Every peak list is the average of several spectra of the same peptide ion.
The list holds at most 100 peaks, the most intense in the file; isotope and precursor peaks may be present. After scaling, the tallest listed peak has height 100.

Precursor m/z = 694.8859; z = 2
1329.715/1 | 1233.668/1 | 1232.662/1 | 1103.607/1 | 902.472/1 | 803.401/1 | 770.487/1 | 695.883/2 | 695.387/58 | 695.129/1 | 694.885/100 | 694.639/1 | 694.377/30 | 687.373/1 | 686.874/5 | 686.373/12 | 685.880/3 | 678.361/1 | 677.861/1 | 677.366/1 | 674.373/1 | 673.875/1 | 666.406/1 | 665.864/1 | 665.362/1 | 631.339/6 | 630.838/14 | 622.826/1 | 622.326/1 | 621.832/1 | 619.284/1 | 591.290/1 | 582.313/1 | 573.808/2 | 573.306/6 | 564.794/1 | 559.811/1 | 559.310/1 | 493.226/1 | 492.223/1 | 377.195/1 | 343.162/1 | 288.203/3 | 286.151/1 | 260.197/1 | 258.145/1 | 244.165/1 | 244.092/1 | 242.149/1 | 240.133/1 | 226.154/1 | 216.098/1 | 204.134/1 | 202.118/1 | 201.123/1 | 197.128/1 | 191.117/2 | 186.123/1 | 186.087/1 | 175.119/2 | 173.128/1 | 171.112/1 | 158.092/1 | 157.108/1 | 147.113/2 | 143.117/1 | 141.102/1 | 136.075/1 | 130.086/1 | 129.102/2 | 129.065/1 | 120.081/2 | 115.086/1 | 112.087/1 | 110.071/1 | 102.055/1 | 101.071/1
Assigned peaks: y1+ 147.113, y2+ 244.165, y7+ 770.487, y11+ 1232.662, b2+ 286.151, b5+ 619.284, b7+ 803.401, b8+ 902.472, b10++ 573.306, b11++ 621.832, y1-H2O+ 129.102, y1-NH3+ 130.086, y2-H2O+ 226.154, b10-NH3++ 564.794, a5+ 591.290, parent-H2O++ 685.880, parent-NH3++ 686.373, parent++ 694.885, internal-AV-CO 143.117, internal-AV 171.112, internal-AVS-H2O 240.133, internal-AVS 258.145, E immonium 102.055, R-NH3 immonium 112.087, F immonium 120.081, b10++ isotope 573.808, parent-NH3++ isotope 686.874, parent-NH3++ 2nd isotope 687.373, parent++ isotope 695.387, parent++ 2nd isotope 695.883, y11+ isotope 1233.668
Putative IDs:
1. REGFELAVSRPK, very strong
Modified residues: none
Chemical formula: C61H101N19O18
Calculated monoisotopic mass: 1387.7572 Da
Explained intensity: 72%
Bond coverage: 7 of 11
Species: Escherichia coli
Residues whose order the peaks leave open: G3-E5, L6-A7, S9-R10

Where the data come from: Species of origin: Escherichia coli. Spectra were acquired by HCD fragmentation.